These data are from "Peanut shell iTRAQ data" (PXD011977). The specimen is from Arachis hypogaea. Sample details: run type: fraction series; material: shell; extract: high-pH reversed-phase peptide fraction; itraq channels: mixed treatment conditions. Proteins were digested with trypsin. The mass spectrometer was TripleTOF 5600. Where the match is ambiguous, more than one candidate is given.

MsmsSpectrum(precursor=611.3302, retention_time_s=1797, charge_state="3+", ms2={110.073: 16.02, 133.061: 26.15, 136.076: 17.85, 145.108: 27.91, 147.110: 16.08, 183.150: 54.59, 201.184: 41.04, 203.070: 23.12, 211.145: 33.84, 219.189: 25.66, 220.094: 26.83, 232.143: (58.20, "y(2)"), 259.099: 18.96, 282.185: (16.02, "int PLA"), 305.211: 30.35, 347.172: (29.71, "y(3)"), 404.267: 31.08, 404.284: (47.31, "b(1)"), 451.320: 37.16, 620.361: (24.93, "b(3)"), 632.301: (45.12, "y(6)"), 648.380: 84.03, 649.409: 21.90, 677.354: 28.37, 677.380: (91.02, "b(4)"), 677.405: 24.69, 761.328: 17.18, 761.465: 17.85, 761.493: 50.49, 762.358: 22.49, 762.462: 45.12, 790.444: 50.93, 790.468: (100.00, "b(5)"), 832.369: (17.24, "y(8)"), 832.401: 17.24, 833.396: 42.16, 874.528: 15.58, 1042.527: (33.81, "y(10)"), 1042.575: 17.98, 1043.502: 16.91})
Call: [+304.2054]-VTDGLPLAEGLDDGR, 99%
Elemental formula: C71[13C]7H130N21[15N]O28
Precursor error: +3.1 ppm
Matched intensity: 34%
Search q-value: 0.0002
Precursor neutral mass: 1830.969 Da